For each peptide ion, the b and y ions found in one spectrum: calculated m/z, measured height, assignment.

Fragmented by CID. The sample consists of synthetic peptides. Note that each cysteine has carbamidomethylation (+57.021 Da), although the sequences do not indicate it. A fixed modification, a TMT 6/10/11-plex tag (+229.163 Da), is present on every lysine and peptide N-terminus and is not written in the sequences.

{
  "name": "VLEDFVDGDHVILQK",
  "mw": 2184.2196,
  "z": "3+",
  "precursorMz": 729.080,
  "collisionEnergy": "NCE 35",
  "peakList": [[309.2128,1.0,"y3^2"],[329.2386,10.0,"b1"],[376.2757,39.0,"y1"],[415.2891,1.0,"y5^2"],[442.3227,5.0,"b2"],[483.8185,16.0,"y6^2"],[504.3343,58.0,"y2"],[541.3320,22.0,"y7^2"],[569.8427,38.0,"y8^2"],[571.3653,13.0,"b3"],[617.4184,83.0,"y3"],[627.3562,38.0,"y9^2"],[676.8904,6.0,"y10^2"],[678.8353,100.0,"b10^2"],[686.3922,41.0,"b4"],[730.5024,3.0,"y4"],[750.4246,26.0,"y11^2"],[784.9116,75.0,"b12^2"],[807.9381,4.0,"y12^2"],[829.5709,36.0,"y5"],[833.4606,15.0,"b5"],[841.4536,34.0,"b13^2"],[872.4594,2.0,"y13^2"],[905.4828,19.0,"b14^2"],[929.0014,8.0,"y14^2"],[932.5291,34.0,"b6"],[966.6298,4.0,"y6"],[1047.5560,50.0,"b7"],[1081.6567,3.0,"y7"],[1104.5775,6.0,"b8"],[1138.6782,2.0,"y8"],[1219.6044,17.0,"b9"],[1253.7051,3.0,"y9"]]
}

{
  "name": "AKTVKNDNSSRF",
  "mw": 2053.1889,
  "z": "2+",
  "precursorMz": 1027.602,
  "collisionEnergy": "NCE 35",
  "peakList": [[322.1874,2.0,"y2"],[409.2194,2.0,"y3"],[496.2514,1.0,"y4"],[610.2944,68.0,"y5"],[658.4652,7.0,"b2"],[665.4447,7.0,"b6^2"],[722.9582,30.0,"b7^2"],[725.3213,5.0,"y6"],[759.5129,6.0,"b3"],[779.9796,3.0,"b8^2"],[823.4957,3.0,"b9^2"],[839.3642,10.0,"y7"],[858.5813,11.0,"b4"],[867.0117,5.0,"b10^2"],[877.5017,11.0,"y11^2"],[945.0622,92.0,"b11^2"],[1196.6221,9.0,"y8"],[1215.8392,11.0,"b5"],[1295.6906,3.0,"y9"],[1329.8821,5.0,"b6"],[1396.7382,8.0,"y10"],[1444.9091,100.0,"b7"],[1558.9520,3.0,"b8"],[1733.0161,4.0,"b10"],[1753.9961,3.0,"y11"]]
}

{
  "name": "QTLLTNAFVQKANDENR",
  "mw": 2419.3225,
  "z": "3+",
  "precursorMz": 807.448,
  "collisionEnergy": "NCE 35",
  "peakList": [[289.1619,12.0,"y2"],[358.2288,10.0,"b1"],[418.2045,27.0,"y3"],[459.2765,9.0,"b2"],[533.2314,3.0,"y4"],[538.2883,3.0,"y7^2"],[572.3605,14.0,"b3"],[602.3176,6.0,"y8^2"],[647.2744,5.0,"y5"],[651.8518,7.0,"y9^2"],[685.4446,17.0,"b4"],[718.3115,10.0,"y6"],[725.3860,8.0,"y10^2"],[760.9046,8.0,"y11^2"],[786.4922,27.0,"b5"],[817.9260,2.0,"y12^2"],[852.0164,20.0,"b11^2"],[868.4499,13.0,"y13^2"],[887.5350,11.0,"b12^2"],[900.5352,8.0,"b6"],[924.9919,17.0,"y14^2"],[944.5565,12.0,"b13^2"],[971.5723,15.0,"b7"],[981.5339,13.0,"y15^2"],[1002.0699,100.0,"b14^2"],[1032.0577,36.0,"y16^2"],[1066.5912,33.0,"b15^2"],[1075.5693,8.0,"y7"],[1118.6407,8.0,"b8"],[1123.6127,33.0,"b16^2"],[1203.6279,6.0,"y8"],[1217.7091,5.0,"b9"],[1302.6963,5.0,"y9"],[1345.7677,3.0,"b10"],[1449.7648,3.0,"y10"],[1848.9766,1.0,"y14"]]
}

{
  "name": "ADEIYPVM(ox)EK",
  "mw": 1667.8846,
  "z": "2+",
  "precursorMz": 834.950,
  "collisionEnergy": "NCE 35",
  "peakList": [[376.2757,40.0,"y1"],[416.2343,80.0,"b2"],[545.2769,80.0,"b3"],[658.3609,100.0,"b4"],[848.4749,60.0,"y5"],[1011.5382,40.0,"y6"],[1017.5454,20.0,"b7"],[1124.6223,20.0,"y7"],[1253.6649,40.0,"y8"]]
}

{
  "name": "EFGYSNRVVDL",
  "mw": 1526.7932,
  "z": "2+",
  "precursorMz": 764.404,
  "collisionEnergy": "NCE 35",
  "peakList": [[359.2128,4.0,"b1"],[506.2812,2.0,"b2"],[542.2747,6.0,"b7^2"],[563.3027,2.0,"b3"],[591.8089,4.0,"b8^2"],[641.3431,7.0,"b9^2"],[698.8566,100.0,"b10^2"],[726.3660,4.0,"b4"],[802.4418,1.0,"y7"],[813.3980,2.0,"b5"],[927.4410,1.0,"b6"],[1022.5266,3.0,"y9"],[1169.5950,5.0,"y10"]]
}

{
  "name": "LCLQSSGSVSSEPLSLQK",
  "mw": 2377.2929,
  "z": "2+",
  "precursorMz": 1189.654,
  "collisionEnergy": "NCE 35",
  "peakList": [[343.2543,3.0,"b1"],[376.2757,14.0,"y1"],[503.2849,13.0,"b2"],[504.3343,18.0,"y2"],[616.3690,13.0,"b3"],[617.4184,15.0,"y3"],[702.4008,3.0,"y11^2"],[704.4504,22.0,"y4"],[744.4276,32.0,"b4"],[774.4276,1.0,"y13^2"],[817.5345,5.0,"y5"],[831.4596,14.0,"b5"],[881.9728,1.0,"y15^2"],[914.5872,100.0,"y6"],[918.4916,13.0,"b6"],[975.5131,17.0,"b7"],[1043.6299,13.0,"y7"],[1062.5452,38.0,"b8"],[1130.6619,23.0,"y8"],[1161.6135,31.0,"b9"],[1217.6938,40.0,"y9"],[1248.6455,12.0,"b10"],[1316.7623,15.0,"y10"],[1335.6776,8.0,"b11"],[1403.7943,17.0,"y11"],[1460.8158,13.0,"y12"],[1464.7202,57.0,"b12"],[1547.8478,18.0,"y13"],[1634.8799,25.0,"y14"],[1674.8571,13.0,"b14"],[1761.8890,4.0,"b15"],[1762.9385,10.0,"y15"],[1874.9731,4.0,"b16"],[1876.0225,6.0,"y16"]]
}

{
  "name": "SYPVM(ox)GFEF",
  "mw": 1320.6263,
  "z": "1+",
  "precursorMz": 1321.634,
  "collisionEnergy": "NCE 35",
  "peakList": [[480.2656,40.0,"b2"],[577.3184,6.0,"b3"],[646.2542,3.0,"y5"],[676.3867,63.0,"b4"],[823.4221,22.0,"b5"],[842.3753,53.0,"y7"],[880.4436,11.0,"b6"],[1005.4387,31.0,"y8"],[1027.5120,47.0,"b7"],[1156.5546,100.0,"b8"]]
}